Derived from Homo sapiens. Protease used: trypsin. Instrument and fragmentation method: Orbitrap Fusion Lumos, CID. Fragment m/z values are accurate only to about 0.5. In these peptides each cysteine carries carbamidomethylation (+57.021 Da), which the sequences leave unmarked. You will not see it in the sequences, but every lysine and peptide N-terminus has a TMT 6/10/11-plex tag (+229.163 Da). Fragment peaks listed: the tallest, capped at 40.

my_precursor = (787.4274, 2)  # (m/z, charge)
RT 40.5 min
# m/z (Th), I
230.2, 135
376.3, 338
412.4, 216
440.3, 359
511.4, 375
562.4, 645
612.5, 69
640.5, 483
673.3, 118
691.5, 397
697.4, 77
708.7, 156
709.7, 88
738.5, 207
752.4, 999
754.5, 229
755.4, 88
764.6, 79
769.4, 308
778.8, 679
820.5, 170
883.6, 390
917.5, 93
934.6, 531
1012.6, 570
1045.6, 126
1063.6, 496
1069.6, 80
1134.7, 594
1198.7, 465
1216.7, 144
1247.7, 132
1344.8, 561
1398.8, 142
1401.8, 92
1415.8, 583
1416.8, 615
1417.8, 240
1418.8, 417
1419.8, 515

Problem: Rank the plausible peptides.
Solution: PLAENEEGEK (prob. 0.99)

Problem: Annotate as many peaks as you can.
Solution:
mz,ion
778.8,precursor-H2O++
562.4,y3
1134.7,y8
1012.6,b7
934.6,y6
1063.6,y7
640.5,b4
1198.7,b9
691.5,y4
883.6,b6
511.4,b3
440.3,b2
376.3,y1
754.5,b5
412.4,a2
820.5,y5
1247.7,y9
1045.6,y7-H2O
917.5,y6-NH3
755.4,b5 isotope
1069.6,b8
612.5,a4